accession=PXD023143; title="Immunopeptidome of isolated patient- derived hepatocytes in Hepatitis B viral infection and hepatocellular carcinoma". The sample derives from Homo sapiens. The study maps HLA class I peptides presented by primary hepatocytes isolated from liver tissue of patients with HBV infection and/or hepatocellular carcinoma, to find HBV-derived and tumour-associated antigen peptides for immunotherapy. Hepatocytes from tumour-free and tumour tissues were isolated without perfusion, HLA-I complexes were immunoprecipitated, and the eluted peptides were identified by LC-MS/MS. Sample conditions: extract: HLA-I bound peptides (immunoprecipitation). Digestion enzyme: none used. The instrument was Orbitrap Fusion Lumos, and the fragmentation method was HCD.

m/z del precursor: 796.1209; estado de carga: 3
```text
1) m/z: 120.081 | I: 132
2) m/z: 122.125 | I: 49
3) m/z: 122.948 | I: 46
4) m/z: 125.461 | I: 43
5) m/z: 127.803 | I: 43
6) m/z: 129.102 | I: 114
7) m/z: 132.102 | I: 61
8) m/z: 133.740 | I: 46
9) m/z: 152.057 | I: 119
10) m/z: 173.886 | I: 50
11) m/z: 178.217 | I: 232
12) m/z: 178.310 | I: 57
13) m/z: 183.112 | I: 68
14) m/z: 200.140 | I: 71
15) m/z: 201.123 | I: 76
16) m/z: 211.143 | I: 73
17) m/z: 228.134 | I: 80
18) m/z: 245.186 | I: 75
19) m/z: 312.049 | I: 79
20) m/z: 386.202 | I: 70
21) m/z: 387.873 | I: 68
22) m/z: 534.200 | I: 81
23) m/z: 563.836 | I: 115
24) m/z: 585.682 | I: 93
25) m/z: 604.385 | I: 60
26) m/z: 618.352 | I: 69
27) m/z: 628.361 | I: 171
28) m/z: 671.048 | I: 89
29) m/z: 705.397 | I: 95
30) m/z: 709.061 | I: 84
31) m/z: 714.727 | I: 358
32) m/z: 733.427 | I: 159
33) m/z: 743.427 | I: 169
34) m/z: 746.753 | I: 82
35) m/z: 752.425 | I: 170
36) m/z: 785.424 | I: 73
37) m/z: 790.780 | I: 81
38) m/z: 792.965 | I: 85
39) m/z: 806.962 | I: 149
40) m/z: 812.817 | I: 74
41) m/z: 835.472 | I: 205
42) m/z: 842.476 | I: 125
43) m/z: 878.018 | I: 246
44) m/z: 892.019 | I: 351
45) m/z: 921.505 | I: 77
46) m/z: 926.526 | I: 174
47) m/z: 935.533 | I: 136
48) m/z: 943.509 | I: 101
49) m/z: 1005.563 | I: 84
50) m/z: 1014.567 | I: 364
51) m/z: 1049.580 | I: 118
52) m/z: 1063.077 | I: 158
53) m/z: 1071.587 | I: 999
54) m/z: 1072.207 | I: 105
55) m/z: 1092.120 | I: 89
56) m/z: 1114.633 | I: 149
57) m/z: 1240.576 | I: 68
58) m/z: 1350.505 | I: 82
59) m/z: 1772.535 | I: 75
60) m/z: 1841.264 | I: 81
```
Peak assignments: y1 +I = 132.102, y2 +L = 245.186, y9 = 921.505, b7 = 842.476, b9(2+) +RK = 563.836, b10(2+) +E = 628.361, b12(2+) +PL = 733.427, b13(2+) +F = 806.962, b14(2+) +G = 835.472, b15(2+) +I = 892.019, b16(2+) +S = 935.533, b18(2+) +TG = 1014.567, b19(2+) +N = 1071.587, b16-H2O(2+) = 926.526, b18-H2O(2+) = 1005.563, b19-NH3(2+) = 1063.077, IS-H2O internal = 183.112, NL-CO internal = 200.140, IS internal = 201.123, PL internal = 211.143, NL internal = 228.134, TGNL internal = 386.202, imm F = 120.081
ID: RKILESDRKEPLFGISTGNLI
Match confidence: very strong, 99%
Not ruled out: -
Formula: C106H180N30O32 | Theoretical neutral mass: 2385.3380 Da | Mass error: +1.2 ppm | Cleavages seen: 11 of 20 | Protein: Carbamoyl-phosphate synthase [ammonia], mitochondrial (CPS1, P31327) | Location: 279-299 | Species: Homo sapiens | Observed mass: 2385.341 Da